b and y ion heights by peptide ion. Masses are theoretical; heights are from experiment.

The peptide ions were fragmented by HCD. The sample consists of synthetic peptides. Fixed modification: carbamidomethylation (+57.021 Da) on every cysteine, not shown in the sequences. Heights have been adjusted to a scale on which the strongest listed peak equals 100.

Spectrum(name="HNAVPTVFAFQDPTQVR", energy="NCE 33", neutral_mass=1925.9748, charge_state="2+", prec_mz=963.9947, peakList=[(175.119, 8, "y1"), (252.109, 59, "b2"), (274.187, 1, "y2"), (323.146, 70, "b3"), (402.246, 1, "y3"), (422.215, 83, "b4"), (519.267, 1, "b5"), (600.346, 100, "y5"), (620.315, 2, "b6"), (715.373, 4, "y6"), (719.383, 5, "b7"), (753.391, 1, "y13++"), (843.432, 3, "y7"), (866.452, 2, "b8"), (937.489, 3, "b9"), (990.500, 8, "y8"), (1061.537, 10, "y9"), (1208.606, 17, "y10"), (1307.674, 2, "y11"), (1327.643, 4, "b12"), (1408.722, 4, "y12"), (1505.775, 100, "y13"), (1604.843, 5, "y14"), (1675.880, 7, "y15")])

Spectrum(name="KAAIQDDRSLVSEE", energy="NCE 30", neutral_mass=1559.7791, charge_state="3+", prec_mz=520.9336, peakList=[(148.060, 100, "y1"), (200.139, 5, "b2"), (256.663, 1, "b5++"), (271.176, 4, "b3"), (277.103, 6, "y2"), (314.177, 1, "b6++"), (364.135, 13, "y3"), (384.261, 7, "b4"), (449.741, 2, "b8++"), (463.203, 1, "y4"), (493.257, 10, "b9++"), (512.319, 1, "b5"), (549.799, 62, "b10++"), (599.333, 97, "b11++"), (627.346, 6, "b6"), (642.849, 57, "b12++"), (663.320, 1, "y6"), (707.370, 62, "b13++"), (742.373, 2, "b7"), (898.474, 1, "b8"), (985.506, 1, "b9"), (1049.475, 1, "y9"), (1098.590, 3, "b10"), (1197.659, 1, "b11")])

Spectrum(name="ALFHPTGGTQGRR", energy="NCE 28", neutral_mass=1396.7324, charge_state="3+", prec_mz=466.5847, peakList=[(175.119, 3, "y1"), (185.128, 6, "b2"), (332.197, 1, "b3"), (366.199, 1, "y7++"), (391.203, 1, "b8++"), (416.723, 3, "y8++"), (465.249, 100, "y9++"), (469.256, 5, "b4"), (533.779, 22, "y10++"), (607.313, 29, "y11++"), (612.318, 1, "b12++"), (663.855, 1, "y12++"), (929.491, 1, "y9")])

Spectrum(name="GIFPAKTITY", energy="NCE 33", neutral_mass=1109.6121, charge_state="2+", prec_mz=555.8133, peakList=[(171.113, 29, "b2"), (182.081, 52, "y1"), (283.129, 36, "y2"), (318.181, 10, "b3"), (396.213, 1, "y3"), (397.226, 100, "y7++"), (415.234, 1, "b4"), (470.761, 24, "y8++"), (486.271, 1, "b5"), (527.303, 2, "y9++"), (614.366, 2, "b6"), (625.356, 14, "y5"), (696.393, 23, "y6"), (715.414, 9, "b7"), (793.445, 90, "y7"), (828.498, 7, "b8"), (929.545, 4, "b9"), (940.514, 12, "y8")])